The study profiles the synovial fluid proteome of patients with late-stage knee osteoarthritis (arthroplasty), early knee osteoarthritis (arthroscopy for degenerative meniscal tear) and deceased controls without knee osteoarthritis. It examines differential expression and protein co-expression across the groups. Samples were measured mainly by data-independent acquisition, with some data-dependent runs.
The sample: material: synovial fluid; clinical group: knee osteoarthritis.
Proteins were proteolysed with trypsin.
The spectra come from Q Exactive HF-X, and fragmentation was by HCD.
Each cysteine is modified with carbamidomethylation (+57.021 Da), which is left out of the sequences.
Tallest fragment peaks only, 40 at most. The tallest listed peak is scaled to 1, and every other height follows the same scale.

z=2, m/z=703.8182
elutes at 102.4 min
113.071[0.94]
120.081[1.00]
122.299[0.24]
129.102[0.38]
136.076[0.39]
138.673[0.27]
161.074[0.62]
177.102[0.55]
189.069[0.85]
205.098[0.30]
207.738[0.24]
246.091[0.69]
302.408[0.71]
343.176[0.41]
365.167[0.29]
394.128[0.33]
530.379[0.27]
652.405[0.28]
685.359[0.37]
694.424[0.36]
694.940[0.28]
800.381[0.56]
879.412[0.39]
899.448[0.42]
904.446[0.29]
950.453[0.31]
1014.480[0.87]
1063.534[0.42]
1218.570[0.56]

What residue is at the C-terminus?
That is lysine (K).

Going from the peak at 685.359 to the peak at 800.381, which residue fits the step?
The gap comes to 115.022. The residue that fits is aspartate (D), residue mass 115.027.

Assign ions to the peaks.
y5 (685.359) | y6 +D (800.381) | y7 +V (899.448) | y8 +D (1014.480) | y10 +GF (1218.570) | b2 +GM (189.069) | b3 +G (246.091) | y1-H2O (129.102) | a2 (161.074) | internal-GF-CO (177.102) | internal-GF (205.098) | imm F (120.081) | imm Y (136.076)

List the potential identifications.
GMGFDVDYDFLK (firm, 99%)

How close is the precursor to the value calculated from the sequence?
Against the calculated m/z of 703.8185, the error is -0.4 ppm.

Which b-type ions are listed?
b2 and b3.